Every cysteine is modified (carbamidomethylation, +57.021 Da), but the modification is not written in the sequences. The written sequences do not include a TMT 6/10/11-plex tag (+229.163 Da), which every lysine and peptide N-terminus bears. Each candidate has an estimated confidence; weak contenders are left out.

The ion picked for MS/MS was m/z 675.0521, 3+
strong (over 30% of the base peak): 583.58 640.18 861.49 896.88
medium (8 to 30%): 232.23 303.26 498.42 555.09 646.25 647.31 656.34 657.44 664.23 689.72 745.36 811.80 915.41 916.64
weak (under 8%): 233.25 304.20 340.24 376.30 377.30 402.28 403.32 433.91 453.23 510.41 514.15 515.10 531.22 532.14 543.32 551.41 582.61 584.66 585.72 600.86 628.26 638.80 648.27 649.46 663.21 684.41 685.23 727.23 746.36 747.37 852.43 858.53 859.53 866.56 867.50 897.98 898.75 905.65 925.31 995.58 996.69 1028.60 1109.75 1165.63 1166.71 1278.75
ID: GQGALPLELGLVDEVAGR
Confidence: 0.99
Alternative assignments: nothing close
Molecular formula: C86[13C]4H152N23[15N]O28; Mass error: +1.6 ppm; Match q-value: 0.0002; Taxon: Paratrimastix pyriformis; Order not shown by the fragments: G1-A4, P6-L7, G17-R18
Peaks accounted for: {"232.23": "y2", "303.26": "y3", "402.28": "y4", "531.22": "y5", "646.25": "y6", "745.36": "y7", "858.53": "y8", "915.41": "y9", "1028.60": "y10", "684.41": "y13++", "543.32": "b4", "656.34": "b5", "866.56": "b7", "995.58": "b8", "498.42": "b8++", "555.09": "b9++", "1165.63": "b10", "583.58": "b10++", "1278.75": "b11", "640.18": "b11++", "689.72": "b12++", "811.80": "b14++", "861.49": "b15++", "896.88": "b16++", "403.32": "y4 13C", "532.14": "y5 13C", "647.31": "y6 13C", "657.44": "b5 13C", "746.36": "y7 13C", "859.53": "y8 13C", "867.50": "b7 13C", "996.69": "b8 13C", "1166.71": "b10 13C"}

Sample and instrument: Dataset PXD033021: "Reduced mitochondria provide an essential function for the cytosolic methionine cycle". Sampled organism(s): Paratrimastix pyriformis. Proteins were digested with trypsin. Fragmentation was carried out by CID, with Orbitrap Fusion as the instrument. Expect fragment mass errors of up to 0.5 m/z.